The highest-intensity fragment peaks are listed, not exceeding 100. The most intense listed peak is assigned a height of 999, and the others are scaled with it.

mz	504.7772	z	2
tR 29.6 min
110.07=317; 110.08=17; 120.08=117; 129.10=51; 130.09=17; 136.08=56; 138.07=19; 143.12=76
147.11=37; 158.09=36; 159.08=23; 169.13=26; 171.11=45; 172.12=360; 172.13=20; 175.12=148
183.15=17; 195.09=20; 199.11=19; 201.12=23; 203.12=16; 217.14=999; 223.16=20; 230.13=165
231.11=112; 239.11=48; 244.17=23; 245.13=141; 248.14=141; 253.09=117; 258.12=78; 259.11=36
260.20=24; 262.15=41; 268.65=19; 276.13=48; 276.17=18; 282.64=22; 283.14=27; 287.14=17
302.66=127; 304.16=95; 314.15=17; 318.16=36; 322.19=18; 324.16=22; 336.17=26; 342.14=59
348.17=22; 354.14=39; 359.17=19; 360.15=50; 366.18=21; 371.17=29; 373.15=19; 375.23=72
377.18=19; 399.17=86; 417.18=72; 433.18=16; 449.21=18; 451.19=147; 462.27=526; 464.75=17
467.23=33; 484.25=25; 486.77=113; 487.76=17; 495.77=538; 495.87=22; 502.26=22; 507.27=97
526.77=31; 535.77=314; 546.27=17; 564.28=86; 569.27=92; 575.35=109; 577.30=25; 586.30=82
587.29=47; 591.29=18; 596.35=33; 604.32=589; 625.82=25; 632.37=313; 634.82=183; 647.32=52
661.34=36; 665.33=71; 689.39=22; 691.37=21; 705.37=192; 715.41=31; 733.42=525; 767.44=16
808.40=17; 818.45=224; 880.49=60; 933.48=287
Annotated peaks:
mz,ion
175.12,y1 +R
262.15,y2 +S
375.23,y3 +L
462.27,y4 +S
575.35,y5 +I
632.37,y6 +G
733.42,y7 +T
880.49,y8 +F
276.13,b2 +QF
377.18,b3 +T
158.09,y1-NH3
715.41,y7-H2O
258.12,b2-H2O
259.11,b2-NH3
359.17,b3-H2O
360.15,b3-NH3
417.18,b4-NH3
248.14,a2
495.77,precursor-H2O^2+
120.08,imm. F
Sequence: QFTGISLSR (confidence 0.99)
Elemental formula: C44H73N13O14
Calculated monoisotopic mass: 1007.5400 Da
Precursor mass error: -0.1 ppm
Matched intensity: 31%
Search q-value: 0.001
Precursor neutral mass: 1007.540 Da
Peptide ends: one end was not made by the enzyme
Residues whose order the peaks leave open: none

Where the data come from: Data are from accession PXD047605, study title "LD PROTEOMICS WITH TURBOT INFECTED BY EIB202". This one is from Scophthalmus maximus. Conditions of this sample: material: liver lipid droplets; time: 48 hours post-injection; treatment: PBS injection (control). The digesting enzyme was trypsin. Fragment spectra were generated by HCD and measured on Q Exactive HF.